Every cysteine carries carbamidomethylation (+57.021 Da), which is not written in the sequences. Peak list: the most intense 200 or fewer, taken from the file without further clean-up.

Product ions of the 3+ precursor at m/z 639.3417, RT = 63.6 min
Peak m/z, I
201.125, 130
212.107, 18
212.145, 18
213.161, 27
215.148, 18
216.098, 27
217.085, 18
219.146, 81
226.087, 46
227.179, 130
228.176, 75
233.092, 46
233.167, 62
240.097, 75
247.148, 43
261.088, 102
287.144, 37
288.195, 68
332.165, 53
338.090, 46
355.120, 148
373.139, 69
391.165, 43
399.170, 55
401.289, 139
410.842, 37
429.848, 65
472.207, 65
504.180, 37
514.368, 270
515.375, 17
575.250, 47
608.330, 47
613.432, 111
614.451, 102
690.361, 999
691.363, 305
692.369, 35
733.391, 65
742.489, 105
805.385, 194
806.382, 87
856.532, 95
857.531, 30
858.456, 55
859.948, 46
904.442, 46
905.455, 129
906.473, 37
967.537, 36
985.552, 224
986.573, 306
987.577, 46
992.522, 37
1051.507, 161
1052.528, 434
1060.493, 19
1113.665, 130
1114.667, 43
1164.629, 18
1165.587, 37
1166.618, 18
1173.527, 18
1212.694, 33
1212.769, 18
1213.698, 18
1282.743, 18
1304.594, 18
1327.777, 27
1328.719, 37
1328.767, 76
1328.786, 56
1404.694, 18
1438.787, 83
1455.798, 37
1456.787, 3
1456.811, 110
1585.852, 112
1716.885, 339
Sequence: SLMEQDVKENEVLLLR
Est. probability: 99%
Modified residues: none
Formula: C82H142N22O28S
Calculated mass: 1915.0085 Da
Precursor error: -2.7 ppm
Matched intensity: 25%
Precursor neutral mass: 1915.003 Da
Peak annotations:
514.368 y4
985.552 y8
401.289 y3
201.125 b2
1113.665 y9
613.432 y5
742.489 y6
856.532 y7
1438.787 y12-NH3
373.139 EQD internal
472.207 EQDV internal
858.456 y14++
332.165 b3
1114.667 y9 isotope
1455.798 y12
504.180 MEQD internal
906.473 y15-NH3++
857.531 y7 isotope
1327.777 y11
1060.493 b9
515.375 y4 isotope

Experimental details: Species: Oncorhynchus mykiss. The sample: material: posterior intestinal mucosa; treatment: mock exposure (sterile tryptic soya broth); time: 3 days post exposure; extract: FASP tryptic digest. Digestion enzyme: trypsin. Instrument used: TripleTOF 5600.